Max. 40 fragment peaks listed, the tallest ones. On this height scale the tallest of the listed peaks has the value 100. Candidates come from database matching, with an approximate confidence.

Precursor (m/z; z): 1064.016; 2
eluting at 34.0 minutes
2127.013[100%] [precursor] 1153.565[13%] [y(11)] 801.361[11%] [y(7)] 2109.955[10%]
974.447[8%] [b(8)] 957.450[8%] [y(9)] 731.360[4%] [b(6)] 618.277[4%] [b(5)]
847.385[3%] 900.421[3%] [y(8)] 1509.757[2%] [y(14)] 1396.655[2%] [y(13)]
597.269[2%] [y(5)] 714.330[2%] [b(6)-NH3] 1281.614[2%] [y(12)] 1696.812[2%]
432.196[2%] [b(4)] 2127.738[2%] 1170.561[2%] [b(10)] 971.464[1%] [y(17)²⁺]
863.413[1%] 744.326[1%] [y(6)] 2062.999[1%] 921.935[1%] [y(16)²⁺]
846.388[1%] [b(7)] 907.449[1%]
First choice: ANVM[Oxidation]WIDQPVGVGFSYGDR
Confidence in the match: good, 90%
Modified residues: oxidation on M4; Chemical formula: C95H139N25O29S; Monoisotopic mass: 2125.9891 Da; Share of listed intensity explained: 90%; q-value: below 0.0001; Neutral mass: 2126.017 Da

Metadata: The sample was taken from Phytophthora nicotianae. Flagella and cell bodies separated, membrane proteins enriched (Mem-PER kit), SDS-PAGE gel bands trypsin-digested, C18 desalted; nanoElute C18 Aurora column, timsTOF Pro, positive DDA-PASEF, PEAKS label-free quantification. Sample conditions: material: zoospore flagella membrane fraction; time: zoospore stage; medium: V8 liquid medium, then 2% water agar for 7 days, zoospores released in water; extract: membrane-enriched (Mem-PER), SDS-PAGE gel band in-gel tryptic digest. Proteins were cut into peptides with trypsin. The peptides were measured on timsTOF Pro.